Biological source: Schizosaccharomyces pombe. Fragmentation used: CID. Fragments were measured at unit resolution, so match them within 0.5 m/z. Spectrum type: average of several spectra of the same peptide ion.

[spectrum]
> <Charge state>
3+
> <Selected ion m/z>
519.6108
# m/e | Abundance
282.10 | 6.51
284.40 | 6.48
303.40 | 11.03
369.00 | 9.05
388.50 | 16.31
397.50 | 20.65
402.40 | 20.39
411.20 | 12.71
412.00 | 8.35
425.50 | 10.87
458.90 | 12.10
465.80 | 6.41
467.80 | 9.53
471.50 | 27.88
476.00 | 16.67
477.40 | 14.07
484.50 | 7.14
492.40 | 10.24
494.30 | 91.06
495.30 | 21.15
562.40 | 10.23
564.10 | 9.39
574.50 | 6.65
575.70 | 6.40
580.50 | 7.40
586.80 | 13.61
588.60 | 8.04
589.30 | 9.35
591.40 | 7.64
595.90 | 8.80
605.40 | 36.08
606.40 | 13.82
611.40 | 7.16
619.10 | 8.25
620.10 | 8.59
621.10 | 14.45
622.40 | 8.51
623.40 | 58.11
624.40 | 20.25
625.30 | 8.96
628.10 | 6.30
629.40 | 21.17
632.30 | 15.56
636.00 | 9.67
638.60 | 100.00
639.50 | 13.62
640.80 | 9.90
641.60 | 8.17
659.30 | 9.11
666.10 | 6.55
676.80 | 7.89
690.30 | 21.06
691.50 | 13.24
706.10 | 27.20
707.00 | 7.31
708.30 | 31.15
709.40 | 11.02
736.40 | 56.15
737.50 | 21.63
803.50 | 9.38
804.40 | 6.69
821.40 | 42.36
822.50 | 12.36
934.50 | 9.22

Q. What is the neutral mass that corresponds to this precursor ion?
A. The expression (m/z − 1.00728) × 3 evaluates to 1555.811 Da.

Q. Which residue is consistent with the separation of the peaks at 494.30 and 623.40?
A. Peak-to-peak difference 129.10; matches glutamate (E), residue mass 129.04.

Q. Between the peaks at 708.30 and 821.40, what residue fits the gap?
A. A gap of 113.10 fits leucine or isoleucine (L/I), residue mass 113.08.

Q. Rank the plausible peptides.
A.
#1 GSHPNAGSLLEPLHK (firm, 99%)

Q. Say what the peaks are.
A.
- 282.10: b(3)
- 411.20: b(9)^2
- 425.50: y(7)^2
- 458.90: b(10)-H2O^2
- 467.80: b(10)^2
- 494.30: y(4)
- 495.30: y(4) M+1
- 623.40: y(5)
- 624.40: y(5) M+1
- 638.60: y(12)^2
- 690.30: b(8)-H2O
- 706.10: b(14)^2
- 708.30: b(8)
- 709.40: b(8) M+1
- 736.40: y(6)
- 737.50: y(6) M+1
- 821.40: b(9)
- 822.50: b(9) M+1
- 934.50: b(10)